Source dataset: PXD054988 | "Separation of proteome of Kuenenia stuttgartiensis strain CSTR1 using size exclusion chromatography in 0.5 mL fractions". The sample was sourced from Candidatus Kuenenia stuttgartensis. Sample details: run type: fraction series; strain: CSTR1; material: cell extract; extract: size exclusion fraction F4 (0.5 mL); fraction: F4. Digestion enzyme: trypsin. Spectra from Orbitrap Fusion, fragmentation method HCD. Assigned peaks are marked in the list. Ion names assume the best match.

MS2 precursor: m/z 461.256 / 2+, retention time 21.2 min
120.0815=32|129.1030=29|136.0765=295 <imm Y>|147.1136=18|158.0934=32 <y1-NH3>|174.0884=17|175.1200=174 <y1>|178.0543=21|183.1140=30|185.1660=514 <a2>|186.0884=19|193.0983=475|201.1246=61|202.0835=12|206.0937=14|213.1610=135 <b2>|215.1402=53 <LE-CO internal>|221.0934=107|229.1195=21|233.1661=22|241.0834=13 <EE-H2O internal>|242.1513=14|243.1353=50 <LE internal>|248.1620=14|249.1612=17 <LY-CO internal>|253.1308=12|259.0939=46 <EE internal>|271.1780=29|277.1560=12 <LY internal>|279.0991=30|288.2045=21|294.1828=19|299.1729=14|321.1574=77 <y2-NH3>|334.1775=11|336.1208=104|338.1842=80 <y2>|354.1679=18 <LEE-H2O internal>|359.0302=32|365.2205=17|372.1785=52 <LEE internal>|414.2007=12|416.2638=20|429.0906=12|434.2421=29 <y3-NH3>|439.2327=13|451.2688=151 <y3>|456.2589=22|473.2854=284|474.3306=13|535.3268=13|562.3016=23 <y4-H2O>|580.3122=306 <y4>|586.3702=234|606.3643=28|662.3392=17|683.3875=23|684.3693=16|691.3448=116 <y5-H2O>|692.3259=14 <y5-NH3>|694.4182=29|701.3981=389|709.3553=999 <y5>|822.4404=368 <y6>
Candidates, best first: {"VLEELYR": "99%"}
Organism: Kuenenia stuttgartiensis; Order taken from the database: none
Likely also present: GYDLGQLR [z=2] - b2 221.0934, y2 288.2045, b3 336.1208, y3 416.2638, y4 473.2854, y5 586.3702, y6 701.3981